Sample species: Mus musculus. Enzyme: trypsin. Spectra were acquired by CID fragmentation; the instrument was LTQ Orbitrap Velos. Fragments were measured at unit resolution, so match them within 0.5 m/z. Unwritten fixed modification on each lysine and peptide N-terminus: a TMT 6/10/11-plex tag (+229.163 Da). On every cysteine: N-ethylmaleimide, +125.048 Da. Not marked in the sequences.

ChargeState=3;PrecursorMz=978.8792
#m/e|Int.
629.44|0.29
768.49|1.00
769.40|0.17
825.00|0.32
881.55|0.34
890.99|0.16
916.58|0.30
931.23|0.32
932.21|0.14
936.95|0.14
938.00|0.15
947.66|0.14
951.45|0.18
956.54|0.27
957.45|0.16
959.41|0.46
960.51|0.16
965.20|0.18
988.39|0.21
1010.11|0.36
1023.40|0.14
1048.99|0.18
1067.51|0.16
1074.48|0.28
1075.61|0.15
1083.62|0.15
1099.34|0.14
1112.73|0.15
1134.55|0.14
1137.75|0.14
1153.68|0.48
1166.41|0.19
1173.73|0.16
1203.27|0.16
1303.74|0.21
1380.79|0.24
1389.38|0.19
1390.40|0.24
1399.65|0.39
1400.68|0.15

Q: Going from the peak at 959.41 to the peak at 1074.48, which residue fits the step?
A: They sit 115.07 apart, and that matches aspartate (D) (residue mass 115.03).

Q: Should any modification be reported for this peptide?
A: No modification to report.

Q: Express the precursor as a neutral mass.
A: 2933.616 Da, obtained as 3 × (m/z − 1.00728).

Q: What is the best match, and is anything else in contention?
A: VTELEDKFDLLVDTNDVILER (confidence 99%)

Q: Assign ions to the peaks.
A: 629.44 y5 | 768.49 b9^2 | 825.00 b10^2 | 881.55 b11^2 | 916.58 b6 | 931.23 b12^2 | 959.41 y8 | 960.51 y8 13C | 988.39 b13^2 | 1010.11 y15^2 | 1067.51 y16^2 | 1074.48 y9 | 1075.61 y9 13C | 1153.68 b16^2 | 1173.73 y10 | 1203.27 b17^2 | 1303.74 y20^2 | 1380.79 b20^2 | 1399.65 y12 | 1400.68 y12 13C

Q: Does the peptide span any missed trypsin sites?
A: Missed cleavage count: 1; located after K7.

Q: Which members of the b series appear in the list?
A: b6, b9, b10, b11, b12, b13, b16, b17 and b20.

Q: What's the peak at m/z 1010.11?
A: Identity of m/z 1010.11: y15^2 - the last 15 residues (KFDLLVDTNDVILER), charge 2+.